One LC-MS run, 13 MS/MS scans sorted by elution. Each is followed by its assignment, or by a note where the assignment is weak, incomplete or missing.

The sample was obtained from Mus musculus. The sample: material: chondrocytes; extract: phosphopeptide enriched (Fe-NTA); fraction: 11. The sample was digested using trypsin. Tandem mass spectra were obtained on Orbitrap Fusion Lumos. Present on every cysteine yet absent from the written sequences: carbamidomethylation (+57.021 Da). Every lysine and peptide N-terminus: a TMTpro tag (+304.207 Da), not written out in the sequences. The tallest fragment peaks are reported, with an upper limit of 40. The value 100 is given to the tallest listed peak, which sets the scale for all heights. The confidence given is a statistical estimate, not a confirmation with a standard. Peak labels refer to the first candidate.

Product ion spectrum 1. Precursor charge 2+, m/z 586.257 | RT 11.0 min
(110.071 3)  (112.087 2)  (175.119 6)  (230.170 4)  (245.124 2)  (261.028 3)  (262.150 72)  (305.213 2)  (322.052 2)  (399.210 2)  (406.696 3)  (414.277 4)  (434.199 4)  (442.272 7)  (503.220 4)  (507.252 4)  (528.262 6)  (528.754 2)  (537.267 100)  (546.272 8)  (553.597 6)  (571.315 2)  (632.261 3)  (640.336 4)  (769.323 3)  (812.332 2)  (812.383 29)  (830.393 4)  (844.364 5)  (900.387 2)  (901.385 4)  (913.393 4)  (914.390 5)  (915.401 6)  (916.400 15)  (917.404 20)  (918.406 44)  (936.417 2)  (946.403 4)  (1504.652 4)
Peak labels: 175.119 (y1); 262.150 (y2); 434.199 (y4); 442.272 (b1); 571.315 (b2); 245.124 (y2-NH3); 503.220 (y5-H3PO4); 632.261 (y6-H3PO4); 640.336 (b3-H3PO4); 812.383 (b5-H3PO4); 406.696 (b5-H3PO4²⁺); 414.277 (a1); 537.267 (prec-H3PO4²⁺); 110.071 (imm H); 112.087 (imm R-NH3); 305.213 (tag ion)
Hits:
1) HES(ph)GDSR 0.90

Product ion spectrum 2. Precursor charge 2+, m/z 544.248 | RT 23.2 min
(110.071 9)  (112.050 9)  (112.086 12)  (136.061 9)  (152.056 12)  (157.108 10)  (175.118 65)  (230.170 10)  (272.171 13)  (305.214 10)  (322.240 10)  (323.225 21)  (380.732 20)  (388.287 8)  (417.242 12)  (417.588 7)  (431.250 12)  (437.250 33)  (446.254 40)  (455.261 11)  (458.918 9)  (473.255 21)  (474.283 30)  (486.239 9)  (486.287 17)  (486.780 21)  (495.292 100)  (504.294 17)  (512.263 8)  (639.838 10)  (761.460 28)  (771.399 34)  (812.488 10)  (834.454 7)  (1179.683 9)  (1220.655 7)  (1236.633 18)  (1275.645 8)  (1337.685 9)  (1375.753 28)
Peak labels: none made
Hits: no confident match

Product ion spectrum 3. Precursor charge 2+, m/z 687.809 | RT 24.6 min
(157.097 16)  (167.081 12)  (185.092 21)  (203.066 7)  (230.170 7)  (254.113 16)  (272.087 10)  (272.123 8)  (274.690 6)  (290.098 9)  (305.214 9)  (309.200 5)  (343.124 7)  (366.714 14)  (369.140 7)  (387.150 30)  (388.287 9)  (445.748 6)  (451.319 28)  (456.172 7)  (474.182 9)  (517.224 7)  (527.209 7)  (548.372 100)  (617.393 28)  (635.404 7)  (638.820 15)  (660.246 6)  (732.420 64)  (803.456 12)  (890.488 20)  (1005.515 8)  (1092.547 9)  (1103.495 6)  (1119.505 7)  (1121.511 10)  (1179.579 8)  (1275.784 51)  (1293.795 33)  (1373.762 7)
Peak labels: none made
Hits: no confident match

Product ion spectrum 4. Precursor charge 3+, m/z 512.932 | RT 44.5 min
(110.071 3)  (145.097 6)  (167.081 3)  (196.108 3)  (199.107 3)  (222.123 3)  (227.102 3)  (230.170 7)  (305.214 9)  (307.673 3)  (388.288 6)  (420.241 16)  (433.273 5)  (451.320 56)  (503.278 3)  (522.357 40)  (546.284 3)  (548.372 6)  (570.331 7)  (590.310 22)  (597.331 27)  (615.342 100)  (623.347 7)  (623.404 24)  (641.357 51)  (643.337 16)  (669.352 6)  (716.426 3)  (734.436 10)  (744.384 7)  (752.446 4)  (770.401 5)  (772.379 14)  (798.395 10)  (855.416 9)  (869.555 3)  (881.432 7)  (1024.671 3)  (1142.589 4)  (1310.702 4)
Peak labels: 451.320 (y1); 522.357 (y2); 623.404 (y3); 752.446 (y4); 734.436 (y4-H2O); 590.310 (b3-H3PO4); 305.214 (tag ion)
Hits:
1) ST(ph)DPETAK 0.55
2) S(ph)TDPETAK 0.40

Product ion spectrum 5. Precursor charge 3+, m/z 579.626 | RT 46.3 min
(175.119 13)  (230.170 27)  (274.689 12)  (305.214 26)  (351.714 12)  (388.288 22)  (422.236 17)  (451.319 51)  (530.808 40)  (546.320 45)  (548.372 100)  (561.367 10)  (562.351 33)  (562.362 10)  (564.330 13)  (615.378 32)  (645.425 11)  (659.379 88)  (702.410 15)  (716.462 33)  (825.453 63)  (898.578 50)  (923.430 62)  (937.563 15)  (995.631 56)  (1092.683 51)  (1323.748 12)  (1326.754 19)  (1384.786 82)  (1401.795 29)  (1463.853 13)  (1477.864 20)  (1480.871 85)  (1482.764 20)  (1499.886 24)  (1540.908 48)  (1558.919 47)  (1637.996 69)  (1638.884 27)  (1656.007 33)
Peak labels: 451.319 (y1); 548.372 (y2); 274.689 (y2²⁺); 645.425 (y3); 305.214 (tag ion)
Hits:
1) GPRT(ph)T(ph)DPPK 0.50
2) another sequence or form 0.50

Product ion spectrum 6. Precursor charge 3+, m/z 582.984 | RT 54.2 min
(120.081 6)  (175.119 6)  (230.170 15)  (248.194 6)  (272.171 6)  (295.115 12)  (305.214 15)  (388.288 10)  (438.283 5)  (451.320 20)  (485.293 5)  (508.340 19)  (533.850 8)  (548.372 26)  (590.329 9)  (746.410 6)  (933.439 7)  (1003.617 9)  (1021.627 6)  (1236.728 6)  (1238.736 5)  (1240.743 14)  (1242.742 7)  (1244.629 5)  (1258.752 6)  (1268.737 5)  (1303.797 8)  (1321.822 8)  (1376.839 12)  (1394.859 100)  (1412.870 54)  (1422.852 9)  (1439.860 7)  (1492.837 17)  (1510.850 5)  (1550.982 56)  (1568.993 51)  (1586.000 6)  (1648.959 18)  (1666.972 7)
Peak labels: 451.320 (y1); 548.372 (y2); 120.081 (imm F); 305.214 (tag ion)
Hits:
1) FHRS(ph)VMGPK 0.30
2) another sequence or form 0.70

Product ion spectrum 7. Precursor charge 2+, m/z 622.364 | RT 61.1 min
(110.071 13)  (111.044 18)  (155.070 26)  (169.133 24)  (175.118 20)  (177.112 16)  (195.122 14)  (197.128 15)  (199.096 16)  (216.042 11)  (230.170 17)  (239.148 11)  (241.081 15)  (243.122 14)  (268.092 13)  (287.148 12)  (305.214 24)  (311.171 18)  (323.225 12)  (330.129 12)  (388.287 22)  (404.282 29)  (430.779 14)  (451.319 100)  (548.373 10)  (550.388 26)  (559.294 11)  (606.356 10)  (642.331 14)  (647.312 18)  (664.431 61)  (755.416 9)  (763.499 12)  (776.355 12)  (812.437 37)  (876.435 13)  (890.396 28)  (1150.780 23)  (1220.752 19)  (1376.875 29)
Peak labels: none made
Hits: no peptide assigned

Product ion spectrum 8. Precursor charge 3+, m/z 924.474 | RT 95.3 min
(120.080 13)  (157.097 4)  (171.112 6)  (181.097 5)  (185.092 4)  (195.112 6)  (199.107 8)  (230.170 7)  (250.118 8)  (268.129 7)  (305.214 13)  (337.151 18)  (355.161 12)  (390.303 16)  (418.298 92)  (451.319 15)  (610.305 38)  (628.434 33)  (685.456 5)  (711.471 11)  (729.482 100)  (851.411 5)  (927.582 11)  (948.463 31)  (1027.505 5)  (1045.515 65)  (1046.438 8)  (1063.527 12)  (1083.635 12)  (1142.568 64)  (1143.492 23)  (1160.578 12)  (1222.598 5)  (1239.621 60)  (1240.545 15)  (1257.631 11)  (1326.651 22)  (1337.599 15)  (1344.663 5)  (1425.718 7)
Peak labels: 610.305 (y5); 1046.438 (y9); 1143.492 (y10); 1240.545 (y11); 1337.599 (y12); 418.298 (b1); 628.434 (b3); 729.482 (b4); 927.582 (b6); 851.411 (y8-H3PO4); 948.463 (y9-H3PO4); 1045.515 (y10-H3PO4); 1142.568 (y11-H3PO4); 1239.621 (y12-H3PO4); 1326.651 (y13-H3PO4); 1425.718 (y14-H3PO4); 711.471 (b4-H2O); 1083.635 (b8-H2O); 390.303 (a1); 157.097 (internal SP-CO); 171.112 (internal TP-CO); 181.097 (internal TP-H2O); 185.092 (internal SP); 195.112 (internal PP); 199.107 (internal TP); 120.080 (imm F); 305.214 (tag ion)
Hits:
1) IPITPTSSFVSPPPPTAS(ph)PHSNR 0.95
2) IPITPTSSFVSPPPPT(ph)ASPHSNR 0.05

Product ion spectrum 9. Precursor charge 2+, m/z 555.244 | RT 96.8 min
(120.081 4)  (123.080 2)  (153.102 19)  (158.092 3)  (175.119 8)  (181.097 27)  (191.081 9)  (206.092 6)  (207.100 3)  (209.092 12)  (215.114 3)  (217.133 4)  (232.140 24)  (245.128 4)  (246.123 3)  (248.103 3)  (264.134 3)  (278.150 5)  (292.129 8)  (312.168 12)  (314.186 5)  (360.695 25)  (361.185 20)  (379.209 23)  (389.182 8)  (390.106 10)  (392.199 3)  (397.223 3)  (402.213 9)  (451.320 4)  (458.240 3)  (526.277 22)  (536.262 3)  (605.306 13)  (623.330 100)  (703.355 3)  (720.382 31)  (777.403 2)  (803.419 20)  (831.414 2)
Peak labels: none made
Hits: none found

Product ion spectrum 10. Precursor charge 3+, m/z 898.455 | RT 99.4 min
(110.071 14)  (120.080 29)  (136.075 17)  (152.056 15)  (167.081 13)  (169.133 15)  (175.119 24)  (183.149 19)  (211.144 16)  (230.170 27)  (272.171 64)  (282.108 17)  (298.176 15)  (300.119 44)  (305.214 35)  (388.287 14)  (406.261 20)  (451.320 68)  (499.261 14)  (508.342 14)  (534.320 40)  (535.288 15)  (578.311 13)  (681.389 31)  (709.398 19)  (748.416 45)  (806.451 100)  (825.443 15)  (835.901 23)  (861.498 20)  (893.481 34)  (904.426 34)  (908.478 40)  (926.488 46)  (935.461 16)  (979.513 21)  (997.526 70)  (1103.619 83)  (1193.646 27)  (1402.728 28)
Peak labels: 175.119 (y1); 272.171 (y2); 904.426 (y8); 406.261 (b1); 534.320 (b2); 681.389 (b3); 825.443 (b5); 926.488 (b6); 997.526 (b7); 1193.646 (b9); 499.261 (y5-H3PO4); 709.398 (y7-H3PO4); 806.451 (y8-H3PO4); 893.481 (y9-H3PO4); 1103.619 (y11-H3PO4); 1402.728 (y14-H3PO4); 908.478 (b6-H2O); 979.513 (b7-H2O); 183.149 (internal PL-CO); 211.144 (internal PL); 282.108 (internal PSD-H2O); 298.176 (internal PLS); 300.119 (internal PSD); 120.080 (imm F); 305.214 (tag ion)
Hits:
1) TQFSGTAPVPSDPLSPPLSAS(ph)PR 0.80
2) TQFSGTAPVPSDPLSPPLS(ph)ASPR 0.20

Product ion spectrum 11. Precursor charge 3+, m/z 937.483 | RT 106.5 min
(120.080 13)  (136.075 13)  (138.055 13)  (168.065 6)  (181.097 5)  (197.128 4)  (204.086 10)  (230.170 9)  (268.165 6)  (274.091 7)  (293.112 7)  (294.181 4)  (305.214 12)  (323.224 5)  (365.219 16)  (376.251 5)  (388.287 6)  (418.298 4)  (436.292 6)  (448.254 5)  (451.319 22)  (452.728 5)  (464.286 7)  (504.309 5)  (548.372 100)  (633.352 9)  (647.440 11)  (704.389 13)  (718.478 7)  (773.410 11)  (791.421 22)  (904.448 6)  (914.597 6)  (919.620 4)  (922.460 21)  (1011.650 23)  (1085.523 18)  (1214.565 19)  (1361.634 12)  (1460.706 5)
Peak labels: 451.319 (y1); 548.372 (y2); 647.440 (y3); 718.478 (y4); 914.597 (y6); 1011.650 (y7); 376.251 (b1); 504.309 (b2); 633.352 (b3); 704.389 (b4); 791.421 (b5); 922.460 (b6); 1085.523 (b7); 1214.565 (b8); 1361.634 (b9); 1460.706 (b10); 773.410 (b5-H2O); 904.448 (b6-H2O); 197.128 (internal PV); 268.165 (internal PVA); 293.112 (internal YE); 294.181 (internal PPV); 365.219 (internal PPVA); 464.286 (internal PPVAV); 120.080 (imm F); 136.075 (imm Y); 305.214 (tag ion)
Hits:
1) AQEASMYEFVSAT(ph)PPVAVPK 0.70
2) AQEASMYEFVS(ph)ATPPVAVPK 0.25

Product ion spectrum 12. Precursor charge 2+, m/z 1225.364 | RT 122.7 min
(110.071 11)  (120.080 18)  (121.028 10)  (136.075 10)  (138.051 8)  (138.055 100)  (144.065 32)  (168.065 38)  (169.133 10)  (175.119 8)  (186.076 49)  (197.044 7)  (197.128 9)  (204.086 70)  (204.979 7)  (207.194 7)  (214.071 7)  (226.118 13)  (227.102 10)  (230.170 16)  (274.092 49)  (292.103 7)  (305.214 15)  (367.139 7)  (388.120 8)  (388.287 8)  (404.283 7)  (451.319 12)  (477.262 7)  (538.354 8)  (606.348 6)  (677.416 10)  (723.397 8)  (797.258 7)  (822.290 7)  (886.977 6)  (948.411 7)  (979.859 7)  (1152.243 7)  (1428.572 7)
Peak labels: none made
Hits: none found

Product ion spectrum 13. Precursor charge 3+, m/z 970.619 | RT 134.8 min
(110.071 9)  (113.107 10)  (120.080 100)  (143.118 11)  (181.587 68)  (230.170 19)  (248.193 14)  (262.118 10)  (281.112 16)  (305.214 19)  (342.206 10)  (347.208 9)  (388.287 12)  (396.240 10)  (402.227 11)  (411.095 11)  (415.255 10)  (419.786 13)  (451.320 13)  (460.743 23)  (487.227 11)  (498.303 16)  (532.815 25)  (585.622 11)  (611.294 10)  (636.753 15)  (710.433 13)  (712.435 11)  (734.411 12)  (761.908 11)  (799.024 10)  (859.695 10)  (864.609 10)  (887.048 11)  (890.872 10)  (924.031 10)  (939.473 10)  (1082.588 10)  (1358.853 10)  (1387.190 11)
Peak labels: none made
Hits: no confident match